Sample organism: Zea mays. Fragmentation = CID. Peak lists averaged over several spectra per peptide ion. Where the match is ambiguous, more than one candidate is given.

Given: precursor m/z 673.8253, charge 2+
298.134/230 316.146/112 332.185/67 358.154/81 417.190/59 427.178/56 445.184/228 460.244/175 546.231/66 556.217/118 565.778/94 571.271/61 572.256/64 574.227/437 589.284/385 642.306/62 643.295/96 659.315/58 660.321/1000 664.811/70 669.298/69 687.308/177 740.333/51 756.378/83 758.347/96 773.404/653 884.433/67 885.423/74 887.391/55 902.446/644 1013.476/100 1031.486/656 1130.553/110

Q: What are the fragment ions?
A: 332.19 y3 +QGK; 460.24 y4 +Q; 589.28 y5 +E; 660.32 y6 +A; 773.40 y7 +I; 902.45 y8 +E; 1031.49 y9 +E; 1130.55 y10 +V; 565.78 y10(2+); 316.15 b3 +DTV; 445.18 b4 +E; 574.23 b5 +E; 687.31 b6 +I; 758.35 b7 +A; 887.39 b8 +E; 571.27 y5-H2O; 572.26 y5-NH3; 642.31 y6-H2O; 643.30 y6-NH3; 756.38 y7-NH3; 884.43 y8-H2O; 885.42 y8-NH3; 1013.48 y9-H2O; 298.13 b3-H2O; 427.18 b4-H2O; 556.22 b5-H2O; 669.30 b6-H2O; 740.33 b7-H2O; 417.19 a4; 546.23 a5; 659.32 a6; 664.81 parent-H2O(2+); 358.15 internal-VEE

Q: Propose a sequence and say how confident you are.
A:
1. DTVEEIAEQQGK 99%